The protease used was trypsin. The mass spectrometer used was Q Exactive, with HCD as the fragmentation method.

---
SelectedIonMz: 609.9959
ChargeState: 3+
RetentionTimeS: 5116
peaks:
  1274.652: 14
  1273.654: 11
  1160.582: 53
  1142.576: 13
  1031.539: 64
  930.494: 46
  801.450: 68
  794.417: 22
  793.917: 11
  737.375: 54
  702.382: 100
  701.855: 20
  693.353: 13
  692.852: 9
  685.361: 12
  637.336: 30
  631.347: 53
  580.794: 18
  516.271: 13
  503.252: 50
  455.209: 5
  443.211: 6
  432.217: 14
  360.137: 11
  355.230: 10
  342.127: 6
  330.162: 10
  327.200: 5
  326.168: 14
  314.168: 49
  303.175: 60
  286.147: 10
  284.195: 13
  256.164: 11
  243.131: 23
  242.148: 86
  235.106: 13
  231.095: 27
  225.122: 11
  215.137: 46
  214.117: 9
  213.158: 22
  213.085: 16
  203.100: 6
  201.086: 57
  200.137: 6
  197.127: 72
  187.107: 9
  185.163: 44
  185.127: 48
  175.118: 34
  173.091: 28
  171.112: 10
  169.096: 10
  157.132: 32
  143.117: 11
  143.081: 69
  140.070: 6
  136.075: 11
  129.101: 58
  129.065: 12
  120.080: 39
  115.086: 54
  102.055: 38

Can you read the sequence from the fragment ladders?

Neutral mass 1826.966 Da (precursor m/z 609.9959, 3+).

y-ion series, C-terminus onward, starting at 19.018 (water plus a proton):
y1 175.118: +156.100 = R
y2 303.175: +128.057 = Q
y3 432.217: +129.042 = E
y4 503.252: +71.035 = A
y5 631.347: +128.095 = K
y6 702.382: +71.035 = A
y7 801.450: +99.068 = V
y8 930.494: +129.044 = E
y9 1031.539: +101.045 = T
y10 1160.582: +129.043 = E
y11 1273.654: +113.072 = L/I
From the final y ion to the full peptide (MH+): 554.32 = an unresolved gap

b series, reading in from the N-terminus, initial value a proton (1.007):
b2 143.081: +142.074 = a gap consistent with A + A
b3 242.148: +99.067 = V
b4 355.230: +113.082 = L/I

b 355.230 plus y 1273.654 differs from the neutral mass plus two protons by 200.10 = a gap that may be A + E, or L/I + S, or T + V (this step gives no order)

These steps get as far as <142.074>VL<200.10>LETEVAKAEQR, leaving the gaps open. I and L are not distinguished.

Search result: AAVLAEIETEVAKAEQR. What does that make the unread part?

142.074 = AA (calculated 142.074)
200.10 = AE (calculated 200.080)
The whole peptide comes to 1826.974 Da, against 1826.966 measured.

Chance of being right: 0.99
Marked peaks:
102.055,Imm-E
115.086,a2
143.081,b2
143.117,internal AV-CO
157.132,internal LA-CO
171.112,internal AV
173.091,internal AE-CO
175.118,y1
185.127,internal LA
185.163,internal VL-CO
200.137,internal AK
201.086,internal AE
203.100,internal ET-CO
213.085,internal ET-H2O
213.158,internal VL
215.137,internal EI-CO
225.122,internal EI-H2O
231.095,internal ET
242.148,b3
243.131,internal EI
284.195,internal AVL
286.147,y2-NH3
303.175,y2
314.168,internal LAE
330.162,internal TEV
342.127,internal ETE-H2O
355.230,b4
360.137,internal ETE
432.217,y3
443.211,internal AEIE
503.252,y4
516.271,y9²⁺
580.794,y10²⁺
631.347,y5
637.336,y11²⁺
685.361,y6-NH3
692.852,y12-H2O²⁺
693.353,y12-H2O²⁺ 13C
701.855,y12²⁺
702.382,y6
737.375,y13²⁺
793.917,y14²⁺
801.450,y7
930.494,y8
1031.539,y9
1142.576,y10-H2O
1160.582,y10
1273.654,y11
1274.652,y11 13C